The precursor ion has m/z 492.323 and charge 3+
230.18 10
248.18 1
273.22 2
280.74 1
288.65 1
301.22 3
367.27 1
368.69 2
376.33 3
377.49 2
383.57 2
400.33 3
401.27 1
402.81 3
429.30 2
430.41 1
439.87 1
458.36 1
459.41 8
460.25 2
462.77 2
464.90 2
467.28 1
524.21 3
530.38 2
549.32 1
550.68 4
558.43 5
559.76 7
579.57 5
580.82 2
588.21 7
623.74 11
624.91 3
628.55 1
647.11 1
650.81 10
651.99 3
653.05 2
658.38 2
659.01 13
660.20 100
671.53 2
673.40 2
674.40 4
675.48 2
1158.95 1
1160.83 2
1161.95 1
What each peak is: 376.33 y1+, 402.81 y3++, 459.41 y4++, 524.21 y5++, 588.21 y6++, 301.22 b1+, 429.30 b2+, 558.43 b3+, 550.68 b6++
Plausible peptides:
1. [TMT6plex]-AQEIAK[TMT6plex]K[TMT6plex]	0.98
Calculated monoisotopic mass: 1473.9487 Da
Bonds covered: 5 of 6
Protein: Nucleoid-associated protein (PECAL_6P06370, A0A8J2SZN7)
Neutral mass: 1473.947 Da

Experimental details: Biological source: Pelagomonas calceolata. Conditions of this sample: strain: CCMP1756; material: cells; medium: Aquil synthetic seawater; mixed conditions: iron replete, deplete and resupply at high and low light, day and night, plus pooled reference; fraction: 3. Digested with trypsin. Fragmentation: CID; instrument: LTQ Orbitrap Velos. Fragment masses are of low resolution, good to about 0.5 m/z.